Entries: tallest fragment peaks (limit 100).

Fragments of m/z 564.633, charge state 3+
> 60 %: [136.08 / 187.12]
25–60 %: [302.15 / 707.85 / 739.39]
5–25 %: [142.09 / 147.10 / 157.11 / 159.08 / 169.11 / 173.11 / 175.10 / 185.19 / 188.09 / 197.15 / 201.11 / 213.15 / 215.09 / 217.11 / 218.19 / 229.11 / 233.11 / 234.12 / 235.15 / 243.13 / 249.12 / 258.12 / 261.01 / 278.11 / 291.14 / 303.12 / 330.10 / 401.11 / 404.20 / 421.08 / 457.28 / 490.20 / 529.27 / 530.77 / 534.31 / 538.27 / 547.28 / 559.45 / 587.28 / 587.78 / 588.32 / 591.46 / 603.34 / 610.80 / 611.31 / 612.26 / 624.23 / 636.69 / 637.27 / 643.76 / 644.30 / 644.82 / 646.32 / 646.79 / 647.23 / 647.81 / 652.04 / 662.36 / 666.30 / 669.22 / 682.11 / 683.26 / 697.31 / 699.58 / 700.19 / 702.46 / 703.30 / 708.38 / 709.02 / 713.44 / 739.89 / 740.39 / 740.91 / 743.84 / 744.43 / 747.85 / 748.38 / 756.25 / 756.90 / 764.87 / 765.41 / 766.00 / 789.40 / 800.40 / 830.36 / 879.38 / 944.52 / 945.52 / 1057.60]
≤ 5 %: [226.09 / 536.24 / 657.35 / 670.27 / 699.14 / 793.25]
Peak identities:
* 147.10 = y1+
* 218.19 = y2+
* 603.34 = y5+
* 702.46 = y6+
* 830.36 = y7+
* 944.52 = y8+
* 1057.60 = y9+
* 529.27 = y9++
* 610.80 = y10++
* 646.32 = y11++
* 682.11 = y12++
* 739.39 = y13++
* 215.09 = b2+
* 330.10 = b3+
* 401.11 = b4+
* 748.38 = b7+
* 187.12 = a2+
* 302.15 = a3+
* 136.08 = immonium Y
* 945.52 = y8+ M+1
Peptide candidates: {"DVDAAYLNKVELE[Methyl]AK": "65%", "DVDAAYLNKVE[Methyl]LEAK": "20%"}
The fragments leave the site open.
From protein: Keratin, type II cytoskeletal 4 (KRT4, P19013)
Residues: 247-261

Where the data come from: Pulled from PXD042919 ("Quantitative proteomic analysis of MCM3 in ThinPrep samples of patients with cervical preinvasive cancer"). This one is from Homo sapiens. Pilot clinical proteomics study testing whether proteins measured in residual ThinPrep cervical cytology samples (notably MCM3 and EVPL) can discriminate women with no lesion (NILM), ASC-US and low-grade lesion or worse (≥LSIL). These runs are the label-free DDA shotgun analyses of individual patient ThinPrep samples, measured in monthly batches on two Orbitrap instruments; targeted PRM was used for quantification. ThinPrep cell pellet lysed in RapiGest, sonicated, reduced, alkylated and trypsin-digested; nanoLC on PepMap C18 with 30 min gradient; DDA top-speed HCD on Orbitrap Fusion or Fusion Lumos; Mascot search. Experimental condition: material: cervical cytology cells (ThinPrep liquid-based sample); method: Orbitrap Fusion Lumos, DDA. Digestion enzyme: trypsin. The fragment scans are low resolution (about ±0.5 m/z).